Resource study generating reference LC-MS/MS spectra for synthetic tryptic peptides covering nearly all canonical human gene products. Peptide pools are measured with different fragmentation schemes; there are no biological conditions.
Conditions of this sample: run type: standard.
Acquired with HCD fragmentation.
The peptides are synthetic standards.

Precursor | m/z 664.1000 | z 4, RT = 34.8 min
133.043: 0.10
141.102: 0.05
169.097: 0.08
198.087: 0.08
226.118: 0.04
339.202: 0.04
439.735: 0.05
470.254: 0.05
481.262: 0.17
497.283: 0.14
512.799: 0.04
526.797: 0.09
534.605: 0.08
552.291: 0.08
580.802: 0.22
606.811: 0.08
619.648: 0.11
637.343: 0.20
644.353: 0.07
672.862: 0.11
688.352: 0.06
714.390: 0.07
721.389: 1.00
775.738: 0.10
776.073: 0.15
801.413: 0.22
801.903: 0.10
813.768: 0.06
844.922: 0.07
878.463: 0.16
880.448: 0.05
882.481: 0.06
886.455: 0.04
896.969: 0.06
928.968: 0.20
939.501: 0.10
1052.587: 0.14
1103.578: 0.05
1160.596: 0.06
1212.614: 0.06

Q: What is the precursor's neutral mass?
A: Neutral mass = 4 × (m/z − 1.00728) = 2652.371 Da.

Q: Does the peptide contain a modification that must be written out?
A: Yes. Mods: carbamidomethylation on C12.

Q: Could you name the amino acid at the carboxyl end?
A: Arginine [R].

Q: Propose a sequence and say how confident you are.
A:
1) GSAITRQPAGLC(+57.02)PALGPQPHFPQPR (prob. 99%)

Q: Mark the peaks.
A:
133.043: immonium C(cam)
141.102: int(PA-CO)
169.097: int(PA)
198.087: b3-H2O
226.118: int(QP)
339.202: int(PAGL)
439.735: y7^2+
470.254: b10^2+
481.262: y13^3+
497.283: y4
526.797: b11^2+
534.605: y14^3+
552.291: y9^2+
580.802: y10^2+
606.811: b12^2+
637.343: y11^2+
644.353: y5
672.862: y12^2+
714.390: b7
721.389: y13^2+
775.738: y21^3+
776.073: y21^3+ 13C
878.463: y7
882.481: b9
886.455: y16^2+
939.501: b10
1052.587: b11
1103.578: y9
1160.596: y10
1212.614: b12

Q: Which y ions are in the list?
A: y4, y5, y7, y9, y10, y11, y12, y13, y14, y16 and y21.

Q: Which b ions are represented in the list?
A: b7, b9, b10, b11 and b12.

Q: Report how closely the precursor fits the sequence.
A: Theoretical m/z 664.1000; mass error +0.1 ppm.

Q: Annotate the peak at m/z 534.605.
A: m/z 534.605 is due to y14^3+, that is, the last 14 residues (CPALGPQPHFPQPR), charge 3+.